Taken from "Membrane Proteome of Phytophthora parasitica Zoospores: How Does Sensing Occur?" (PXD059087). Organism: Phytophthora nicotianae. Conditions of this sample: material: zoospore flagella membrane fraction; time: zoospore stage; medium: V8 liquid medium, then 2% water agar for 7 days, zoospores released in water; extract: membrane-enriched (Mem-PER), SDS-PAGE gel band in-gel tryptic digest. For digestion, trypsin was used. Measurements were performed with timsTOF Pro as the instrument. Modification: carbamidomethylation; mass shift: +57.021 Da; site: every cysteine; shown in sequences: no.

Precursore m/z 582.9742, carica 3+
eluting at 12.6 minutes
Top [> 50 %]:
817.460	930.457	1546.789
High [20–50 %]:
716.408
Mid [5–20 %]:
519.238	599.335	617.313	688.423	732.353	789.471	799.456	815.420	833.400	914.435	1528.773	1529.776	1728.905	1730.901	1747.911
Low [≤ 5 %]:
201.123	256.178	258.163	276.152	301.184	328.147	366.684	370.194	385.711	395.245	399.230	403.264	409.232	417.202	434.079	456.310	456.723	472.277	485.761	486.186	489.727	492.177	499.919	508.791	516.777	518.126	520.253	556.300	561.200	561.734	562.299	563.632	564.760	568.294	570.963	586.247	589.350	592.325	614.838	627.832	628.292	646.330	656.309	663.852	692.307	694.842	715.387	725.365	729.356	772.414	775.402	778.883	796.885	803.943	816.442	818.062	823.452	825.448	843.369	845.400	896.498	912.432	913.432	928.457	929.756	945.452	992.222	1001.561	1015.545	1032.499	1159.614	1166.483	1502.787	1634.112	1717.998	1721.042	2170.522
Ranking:
  TVVRPYTPTNVNEEK | confident, 99%
PTMs: none
Molecular formula: C76H123N21O26
Calculated monoisotopic mass: 1745.8948 Da
Mass error: +3.4 ppm
Backbone bonds with an ion: 7 of 14
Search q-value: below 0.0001
Measured neutral mass: 1745.901 Da
Residues the ladder does not order: T1-V2, V3-Y6, N10-V11, N12-E13, E14-K15
Assigned peaks:
- 201.12: b2
- 256.18: VR internal
- 276.15: y2
- 366.68: y6++
- 409.23: b7++
- 417.20: y7++
- 456.72: y8-H2O++
- 519.24: y4
- 556.30: b10-H2O++
- 614.84: b11++
- 716.41: b6
- 732.35: y6
- 799.46: b7-H2O
- 817.46: b7
- 833.40: y7
- 896.50: b8-H2O
- 912.43: y8-H2O
- 913.43: y8-NH3
- 930.46: y8
- 1015.55: b9
- 1528.77: y13-H2O
- 1529.78: y13-NH3
- 1546.79: y13